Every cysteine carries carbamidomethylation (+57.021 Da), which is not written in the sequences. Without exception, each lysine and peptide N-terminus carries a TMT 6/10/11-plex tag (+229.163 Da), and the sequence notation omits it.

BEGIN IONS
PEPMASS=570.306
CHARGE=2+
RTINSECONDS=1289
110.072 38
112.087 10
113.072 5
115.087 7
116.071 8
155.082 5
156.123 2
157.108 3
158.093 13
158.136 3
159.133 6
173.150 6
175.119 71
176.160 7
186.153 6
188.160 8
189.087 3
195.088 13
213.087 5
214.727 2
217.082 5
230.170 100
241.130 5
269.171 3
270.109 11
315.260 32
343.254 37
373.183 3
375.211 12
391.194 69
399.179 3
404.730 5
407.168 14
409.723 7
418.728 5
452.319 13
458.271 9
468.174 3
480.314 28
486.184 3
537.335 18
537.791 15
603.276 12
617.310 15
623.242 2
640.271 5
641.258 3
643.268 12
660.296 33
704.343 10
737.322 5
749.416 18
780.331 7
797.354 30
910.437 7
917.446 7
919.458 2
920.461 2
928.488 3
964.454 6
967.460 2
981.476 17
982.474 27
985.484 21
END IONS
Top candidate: LHGPDSER, very strong
Mods: only the fixed ones
Chemical formula: C45[13C]4H79N14[15N]O16
Cleavages seen: 6 of 7
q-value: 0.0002
Protein: Protein kinase C and casein kinase II substrate protein 3 (Pacsin3, Q99JB8)
Location: 102-109
Observed mass: 1138.597 Da
Order not fixed by the main ion series: P4-D5
Interpreted peaks:
* 110.07 = imm(H)
* 112.09 = imm(R-NH3)
* 155.08 = int GP
* 157.11 = y1-H2O
* 158.09 = y1-NH3
* 175.12 = y1
* 189.09 = int SE-CO
* 195.09 = int HG
* 213.09 = int PD
* 217.08 = int SE
* 230.17 = whole tag
* 270.11 = int GPD
* 315.26 = a1
* 343.25 = b1
* 373.18 = y3-H2O
* 375.21 = b5(2+)
* 391.19 = y3
* 399.18 = y7(2+)
* 407.17 = int HGPD
* 409.72 = b6-H2O(2+)
* 418.73 = b6(2+)
* 452.32 = a2
* 480.31 = b2
* 537.34 = b3
* 603.28 = y5
* 643.27 = y6-NH3
* 660.30 = y6
* 749.42 = b5
* 780.33 = y7-NH3
* 797.35 = y7

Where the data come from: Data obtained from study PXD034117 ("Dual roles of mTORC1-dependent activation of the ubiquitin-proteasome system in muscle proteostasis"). Origin (species): Mus musculus. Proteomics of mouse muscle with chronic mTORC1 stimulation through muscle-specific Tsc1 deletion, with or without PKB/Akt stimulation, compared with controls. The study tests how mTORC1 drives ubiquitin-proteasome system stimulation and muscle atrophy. Experimental condition: material: skeletal muscle. Proteins were subjected to digestion with trypsin. Instrument: Q Exactive HF.